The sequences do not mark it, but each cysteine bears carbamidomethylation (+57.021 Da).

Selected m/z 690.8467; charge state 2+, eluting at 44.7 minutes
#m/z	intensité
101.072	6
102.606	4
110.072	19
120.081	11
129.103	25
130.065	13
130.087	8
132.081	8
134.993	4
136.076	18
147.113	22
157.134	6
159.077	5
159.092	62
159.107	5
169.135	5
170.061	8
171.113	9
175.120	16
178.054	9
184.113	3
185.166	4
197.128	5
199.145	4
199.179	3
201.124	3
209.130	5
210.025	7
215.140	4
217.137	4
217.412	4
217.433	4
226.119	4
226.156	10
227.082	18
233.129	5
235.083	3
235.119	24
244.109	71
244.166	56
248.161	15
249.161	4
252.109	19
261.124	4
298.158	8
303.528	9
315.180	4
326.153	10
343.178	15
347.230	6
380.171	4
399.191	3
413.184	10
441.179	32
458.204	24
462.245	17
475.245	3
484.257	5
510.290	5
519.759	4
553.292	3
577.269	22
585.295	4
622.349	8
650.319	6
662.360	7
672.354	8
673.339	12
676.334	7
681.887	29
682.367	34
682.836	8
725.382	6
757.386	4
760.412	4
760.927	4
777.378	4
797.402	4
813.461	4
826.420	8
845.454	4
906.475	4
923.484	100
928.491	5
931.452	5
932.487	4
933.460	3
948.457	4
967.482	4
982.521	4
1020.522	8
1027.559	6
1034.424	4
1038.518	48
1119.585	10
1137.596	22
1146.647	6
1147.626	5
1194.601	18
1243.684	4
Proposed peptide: WGVDPTSQYVTK
ID confidence: high, 99%
Modified residues: none
Molecular formula: C63H93N15O20
Theoretical neutral mass: 1379.6721 Da
Bond coverage: 10 of 11
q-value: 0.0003
Residues whose order the peaks leave open: S7-Q8
Peak assignments: {"101.072": "immonium Q", "129.103": "y1-H2O", "130.087": "y1-NH3", "136.076": "immonium Y", "147.113": "y1", "159.092": "immonium W", "201.124": "internal VT", "244.109": "b2", "248.161": "y2", "315.180": "a3", "343.178": "b3", "347.230": "y3", "458.204": "b4", "462.245": "y8(2+)", "510.290": "y4", "519.759": "y9(2+)", "676.334": "internal PTSQYV", "725.382": "y6", "826.420": "y7", "923.484": "y8", "1038.518": "y9", "1119.585": "y10-H2O", "1194.601": "y11"}

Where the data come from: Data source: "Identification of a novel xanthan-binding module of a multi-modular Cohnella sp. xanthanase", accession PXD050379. Sample origin: Cohnella sp. Experimental condition: strain: 56 VKM B-36720; genome: JAZDQE000000000; material: culture supernatant (secretome); extract: in-gel tryptic digest. Peptides were produced with trypsin as the protease. For these measurements the instrument was Q Exactive HF and fragmentation was done by HCD.